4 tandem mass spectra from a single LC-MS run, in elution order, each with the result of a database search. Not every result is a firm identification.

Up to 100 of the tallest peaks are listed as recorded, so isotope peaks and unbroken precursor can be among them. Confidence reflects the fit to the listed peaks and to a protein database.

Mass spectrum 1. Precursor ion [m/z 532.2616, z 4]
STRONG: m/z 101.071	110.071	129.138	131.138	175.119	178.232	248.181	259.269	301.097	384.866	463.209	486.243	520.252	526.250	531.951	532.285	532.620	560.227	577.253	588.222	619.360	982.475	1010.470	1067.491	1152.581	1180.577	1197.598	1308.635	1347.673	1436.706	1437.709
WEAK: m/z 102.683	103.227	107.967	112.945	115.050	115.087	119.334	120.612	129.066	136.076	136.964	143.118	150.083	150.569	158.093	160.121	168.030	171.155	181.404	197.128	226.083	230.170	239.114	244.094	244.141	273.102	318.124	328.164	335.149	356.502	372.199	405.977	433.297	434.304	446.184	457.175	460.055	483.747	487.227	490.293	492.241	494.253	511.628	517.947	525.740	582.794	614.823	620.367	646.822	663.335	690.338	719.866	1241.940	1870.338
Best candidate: (+229.16)-M(+15.99)H(+15.99)NTQHGLQQLNQC(+57.02)R (0.30) / (+229.16)-M(+15.99)HNTQH(+15.99)GLQQLNQC(+57.02)R (0.30) / none of these (0.40)
The peaks do not settle the modification site.
Measured neutral mass: 2125.017 Da
Ions assigned for the leading candidate:
ion	m/z
y1 +R	175.119
y2 +C(+57.02)	335.149
y3 +Q	463.209
y4 +N	577.253
y5 +L	690.338
b6	1010.470
b7 +G	1067.491
b7³⁺	356.502
b8 +L	1180.577
b9 +Q	1308.635
b10 +Q	1436.706
y1-NH3	158.093
y2-NH3	318.124
y3-NH3	446.184
y4-NH3	560.227
b7-NH3²⁺	525.740
a6	982.475
a8	1152.581
immonium Q	101.071
immonium H	110.071
cleaved tag	230.170
tag reporter	129.138
tag reporter	131.138
b10 iso1	1437.709

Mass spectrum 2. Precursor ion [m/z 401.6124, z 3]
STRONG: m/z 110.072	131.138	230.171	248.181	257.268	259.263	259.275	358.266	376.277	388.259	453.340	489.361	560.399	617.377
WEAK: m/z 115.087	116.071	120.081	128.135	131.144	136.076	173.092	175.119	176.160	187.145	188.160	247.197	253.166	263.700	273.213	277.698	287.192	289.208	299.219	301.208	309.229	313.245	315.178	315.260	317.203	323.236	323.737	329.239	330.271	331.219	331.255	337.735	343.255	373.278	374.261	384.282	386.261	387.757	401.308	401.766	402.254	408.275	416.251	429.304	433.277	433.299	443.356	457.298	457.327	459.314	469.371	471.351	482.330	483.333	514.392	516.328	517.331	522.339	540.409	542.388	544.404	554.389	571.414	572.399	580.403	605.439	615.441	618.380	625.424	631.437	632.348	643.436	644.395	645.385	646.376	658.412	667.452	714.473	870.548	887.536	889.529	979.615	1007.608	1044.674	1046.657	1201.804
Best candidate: K(+229.16)LTAAIK(+229.16) (0.60) / (+229.16)-KLTAAIK(+229.16) (0.20) / none of these (0.20)
The peaks do not settle the modification site.
Measured neutral mass: 1201.815 Da
Ions assigned for the leading candidate:
ion	m/z
y1 +K(+229.16)	376.277
y2 +I	489.361
y3 +A	560.399
y4 +A	631.437
b2 +K(+229.16)L	471.351
b3 +T	572.399
b4 +A	643.436
b5 +A	714.473
y1-H2O	358.266
y3-H2O	542.388
b2-H2O	453.340
b3-H2O	554.389
b3-H2O²⁺	277.698
b4-H2O	625.424
a1	330.271
a2	443.356
a3	544.404
a4	615.441
cleaved tag	230.171
tag reporter	128.135
tag reporter	131.138
tag reporter	131.144

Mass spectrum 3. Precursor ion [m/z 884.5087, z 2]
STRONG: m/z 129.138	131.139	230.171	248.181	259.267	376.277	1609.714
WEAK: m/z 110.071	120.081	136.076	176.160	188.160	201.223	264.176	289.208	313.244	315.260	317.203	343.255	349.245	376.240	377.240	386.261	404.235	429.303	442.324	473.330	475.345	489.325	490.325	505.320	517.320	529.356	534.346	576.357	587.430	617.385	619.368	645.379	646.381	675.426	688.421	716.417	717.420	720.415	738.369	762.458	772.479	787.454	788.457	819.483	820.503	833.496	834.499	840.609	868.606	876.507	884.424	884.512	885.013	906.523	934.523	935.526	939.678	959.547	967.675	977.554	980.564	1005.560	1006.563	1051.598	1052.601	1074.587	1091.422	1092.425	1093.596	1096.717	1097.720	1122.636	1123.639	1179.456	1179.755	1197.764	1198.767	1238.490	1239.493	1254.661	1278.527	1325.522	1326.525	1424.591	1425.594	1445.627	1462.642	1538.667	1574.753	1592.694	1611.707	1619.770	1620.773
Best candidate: (+229.16)-SSLQAAFASVAEK(+229.16) selected as M+1 (0.99)
Modifications: a TMT 6/10/11-plex tag on the N-terminus and a TMT 6/10/11-plex tag on K13; Calculated mass: 1765.9980 Da; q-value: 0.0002; Species: Bacillus subtilis; Measured neutral mass: 1767.003 Da (M+1 peak); Residues the ladder does not order: none
Ions assigned:
ion	m/z
y1 +K(+229.16)	376.277
y2 +E	505.320
y3 +A	576.357
y4 +V	675.426
y5 +S	762.458
y6 +A	833.496
y7 +F	980.564
y8 +A	1051.598
y9 +A	1122.636
b1 +(+229.16)-S	317.203
b2 +S	404.235
b3 +L	517.320
b4 +Q	645.379
b5 +A	716.417
b6 +A	787.454
b7 +F	934.523
b8 +A	1005.560
b9-H2O	1074.587
a1	289.208
a2	376.240
a3	489.325
a4	617.385
a5	688.421
a7	906.523
immonium F	120.081
cleaved tag	230.171
tag reporter	129.138
tag reporter	131.139
b4 iso1	646.381
b5 iso1	717.420
b6 iso1	788.457
y6 iso1	834.499
b7 iso1	935.526
b8 iso1	1006.563
y8 iso1	1052.601
y9 iso1	1123.639

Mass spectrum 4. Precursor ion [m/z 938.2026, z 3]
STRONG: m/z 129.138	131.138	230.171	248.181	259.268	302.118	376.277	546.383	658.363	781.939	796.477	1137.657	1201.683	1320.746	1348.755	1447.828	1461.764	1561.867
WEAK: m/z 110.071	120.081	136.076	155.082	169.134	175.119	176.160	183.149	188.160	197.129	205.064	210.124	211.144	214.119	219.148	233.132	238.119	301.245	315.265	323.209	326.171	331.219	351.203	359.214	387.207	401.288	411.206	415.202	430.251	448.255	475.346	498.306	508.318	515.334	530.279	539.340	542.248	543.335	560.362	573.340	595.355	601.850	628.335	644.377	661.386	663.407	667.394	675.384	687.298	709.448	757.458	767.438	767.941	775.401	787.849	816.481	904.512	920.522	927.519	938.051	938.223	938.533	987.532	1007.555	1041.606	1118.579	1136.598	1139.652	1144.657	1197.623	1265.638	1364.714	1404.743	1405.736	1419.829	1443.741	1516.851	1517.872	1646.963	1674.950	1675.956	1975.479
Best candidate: (+229.16)-EALDK(+229.16)EGFVNIPIMSYAVK(+229.16) selected as M+1 (0.99)
Modifications: a TMT 6/10/11-plex tag on the N-terminus, a TMT 6/10/11-plex tag on K5 and a TMT 6/10/11-plex tag on K19; Calculated mass: 2810.5861 Da; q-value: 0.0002; Species: Bacillus subtilis; Measured neutral mass: 2811.586 Da (M+1 peak); Residues the ladder does not order: P12-I13
Ions assigned:
ion	m/z
y1 +K(+229.16)	376.277
y2 +V	475.346
y3 +A	546.383
y4 +Y	709.448
y5 +S	796.477
y6 +M	927.519
y8 +PI	1137.657
b1 +(+229.16)-E	359.214
b2 +A	430.251
b3 +L	543.335
b4 +D	658.363
b5²⁺ +K(+229.16)	508.318
b6 +E	1144.657
b7 +G	1201.683
b8 +F	1348.755
b9 +V	1447.828
b10 +N	1561.867
b11 +I	1674.950
a1	331.219
a9	1419.829
a11	1646.963
immonium F	120.081
immonium Y	136.076
cleaved tag	230.171
tag reporter	129.138
tag reporter	131.138
b11 iso1	1675.956

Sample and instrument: The origin of the sample is Bacillus subtilis PY79. The study asks how metabolic differentiation during sporulation, which depends on the mdfA (yjbA) gene, affects the proteome of mature Bacillus subtilis spores. Wild-type and mdfA deletion spores were labelled with two TMT10plex tags (129C and 130N), combined, and split into eight high-pH reversed-phase fractions. Recorded for this sample: strain: PY79; material: mature spores; extract: high pH reversed-phase peptide fraction; fraction: 6. Proteolysis was carried out with trypsin. Source instrument: Orbitrap Fusion.